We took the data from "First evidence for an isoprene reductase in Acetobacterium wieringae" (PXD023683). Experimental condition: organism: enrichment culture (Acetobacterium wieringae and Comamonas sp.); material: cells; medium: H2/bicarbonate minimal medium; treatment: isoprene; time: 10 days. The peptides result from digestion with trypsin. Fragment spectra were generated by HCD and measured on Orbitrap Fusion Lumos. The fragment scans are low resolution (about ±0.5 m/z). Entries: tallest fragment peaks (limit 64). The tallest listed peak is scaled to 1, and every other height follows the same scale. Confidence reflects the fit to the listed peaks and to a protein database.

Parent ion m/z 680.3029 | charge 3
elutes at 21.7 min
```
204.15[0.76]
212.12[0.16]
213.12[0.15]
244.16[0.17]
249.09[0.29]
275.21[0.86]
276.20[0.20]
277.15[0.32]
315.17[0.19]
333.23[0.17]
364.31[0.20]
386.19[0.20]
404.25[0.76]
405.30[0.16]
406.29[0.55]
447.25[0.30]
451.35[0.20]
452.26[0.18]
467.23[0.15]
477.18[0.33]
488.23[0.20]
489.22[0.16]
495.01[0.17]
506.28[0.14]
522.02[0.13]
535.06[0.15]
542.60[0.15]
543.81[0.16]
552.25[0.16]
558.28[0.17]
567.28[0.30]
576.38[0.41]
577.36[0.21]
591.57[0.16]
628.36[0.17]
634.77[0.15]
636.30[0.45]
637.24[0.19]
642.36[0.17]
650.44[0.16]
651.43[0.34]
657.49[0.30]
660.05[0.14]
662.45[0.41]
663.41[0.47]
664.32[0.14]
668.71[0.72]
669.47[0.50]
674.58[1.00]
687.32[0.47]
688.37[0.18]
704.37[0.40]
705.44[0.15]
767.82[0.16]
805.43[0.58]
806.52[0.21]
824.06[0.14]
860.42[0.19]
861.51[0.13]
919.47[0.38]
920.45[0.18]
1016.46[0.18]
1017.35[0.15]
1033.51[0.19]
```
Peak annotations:
  204.15 y2
  212.12 b2-H2O
  315.17 y3-H2O
  333.23 y3
  447.25 y4
  488.23 b4-H2O
  506.28 b4
  558.28 y5-H2O
  576.38 y5
  668.71 b11++
  674.58 precursor-H2O+++
  704.37 y6
  705.44 y6 M+1
  805.43 y7
  806.52 y7 M+1
  860.42 b7-NH3
  861.51 b7-NH3 M+1
  919.47 y8
  920.45 y8 M+1
  1016.46 y9-NH3
  1033.51 y9
Rank 1: QTEFKNEENNTQENEGK
Posterior probability: 99%
Modified residues: none; Share of listed intensity explained: 38%; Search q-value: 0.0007; Precursor neutral mass: 2037.887 Da